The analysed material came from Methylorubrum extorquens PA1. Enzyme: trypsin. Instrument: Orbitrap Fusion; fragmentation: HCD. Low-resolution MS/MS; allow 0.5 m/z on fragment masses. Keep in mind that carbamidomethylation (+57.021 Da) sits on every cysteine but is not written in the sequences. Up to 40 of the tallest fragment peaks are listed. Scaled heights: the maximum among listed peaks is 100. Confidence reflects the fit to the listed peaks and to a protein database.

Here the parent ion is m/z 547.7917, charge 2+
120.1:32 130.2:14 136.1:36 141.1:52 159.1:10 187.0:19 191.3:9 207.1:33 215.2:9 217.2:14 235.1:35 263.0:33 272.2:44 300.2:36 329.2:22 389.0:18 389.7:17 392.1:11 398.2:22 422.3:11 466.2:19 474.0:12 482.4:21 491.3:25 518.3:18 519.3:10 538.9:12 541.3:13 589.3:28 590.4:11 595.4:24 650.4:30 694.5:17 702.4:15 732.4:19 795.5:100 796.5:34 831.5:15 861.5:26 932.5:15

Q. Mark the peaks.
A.
329.2	y3 +GPR
466.2	y4 +H
595.4	y5 +E
694.5	y6 +V
795.5	y7 +T
398.2	y7^2+
491.3	y8^2+ +W
300.2	b2 +LW
272.2	y2 or a2
482.4	y8-H2O^2+ or b4-H2O
538.9	precursor-H2O^2+
159.1	imm(W)
796.5	y7 M+1

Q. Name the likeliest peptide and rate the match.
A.
- LWTVEHGPR	99%

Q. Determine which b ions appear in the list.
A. b2.